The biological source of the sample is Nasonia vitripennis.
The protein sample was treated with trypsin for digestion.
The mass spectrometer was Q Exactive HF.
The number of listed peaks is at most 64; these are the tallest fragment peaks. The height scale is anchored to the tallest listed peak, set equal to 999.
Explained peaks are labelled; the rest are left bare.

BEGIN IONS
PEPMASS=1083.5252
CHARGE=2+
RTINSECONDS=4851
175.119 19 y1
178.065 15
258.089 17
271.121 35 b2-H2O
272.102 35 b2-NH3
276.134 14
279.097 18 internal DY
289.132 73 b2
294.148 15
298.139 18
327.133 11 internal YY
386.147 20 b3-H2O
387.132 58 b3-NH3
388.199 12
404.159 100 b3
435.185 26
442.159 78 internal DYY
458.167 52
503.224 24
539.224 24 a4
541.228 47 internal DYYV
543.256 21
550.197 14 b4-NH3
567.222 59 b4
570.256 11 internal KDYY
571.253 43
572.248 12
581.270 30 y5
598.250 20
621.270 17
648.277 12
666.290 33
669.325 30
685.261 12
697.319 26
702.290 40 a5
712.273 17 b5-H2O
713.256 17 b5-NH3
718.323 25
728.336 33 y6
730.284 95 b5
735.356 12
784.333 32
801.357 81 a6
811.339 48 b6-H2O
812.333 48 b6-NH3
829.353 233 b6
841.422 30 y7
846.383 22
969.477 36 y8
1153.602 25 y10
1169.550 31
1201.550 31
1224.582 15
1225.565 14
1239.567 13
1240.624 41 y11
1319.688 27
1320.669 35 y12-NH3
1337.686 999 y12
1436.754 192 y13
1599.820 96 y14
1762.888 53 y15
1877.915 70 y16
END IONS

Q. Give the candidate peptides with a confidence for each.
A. C[+57.0215]KDYYVPSALQLFSTSMR - very strong, 99%
Further peaks fit a co-eluting peptide: C[+57.0215]PEALFQPSFLGMEAC[+57.0215]GIHETTYNSIM[+15.9949]K/3 at m/z 1083.16, with b2 258.089, y2 294.148, b4 458.167, b5 571.253, b6 718.323, b7 846.383, y10 1239.567